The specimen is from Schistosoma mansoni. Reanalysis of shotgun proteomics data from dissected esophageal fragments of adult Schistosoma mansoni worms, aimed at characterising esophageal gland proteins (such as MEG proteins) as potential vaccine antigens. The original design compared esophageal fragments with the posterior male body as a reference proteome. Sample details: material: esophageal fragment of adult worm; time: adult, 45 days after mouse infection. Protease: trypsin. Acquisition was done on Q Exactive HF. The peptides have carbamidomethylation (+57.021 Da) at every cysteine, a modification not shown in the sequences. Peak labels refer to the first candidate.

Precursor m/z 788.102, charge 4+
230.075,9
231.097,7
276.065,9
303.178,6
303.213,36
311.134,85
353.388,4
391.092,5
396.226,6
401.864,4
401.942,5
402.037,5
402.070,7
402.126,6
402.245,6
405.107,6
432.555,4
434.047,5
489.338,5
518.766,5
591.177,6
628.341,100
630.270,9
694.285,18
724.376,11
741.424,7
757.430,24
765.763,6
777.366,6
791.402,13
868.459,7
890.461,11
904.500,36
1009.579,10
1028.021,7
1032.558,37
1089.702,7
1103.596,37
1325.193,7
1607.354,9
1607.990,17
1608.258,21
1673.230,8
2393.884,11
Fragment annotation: 303.21 -> y(2) | 777.37 -> y(6) | 890.46 -> y(7) | 311.13 -> b(3) | 391.09 -> DCD internal | 405.11 -> CDE internal
Best candidate: [Gln->pyro-Glu]-QAQIDCDEAQETLQEQM[Oxidation]NKLEETDKR
Assignment confidence: 60%
Could also be: none
Neutral mass: 3148.379 Da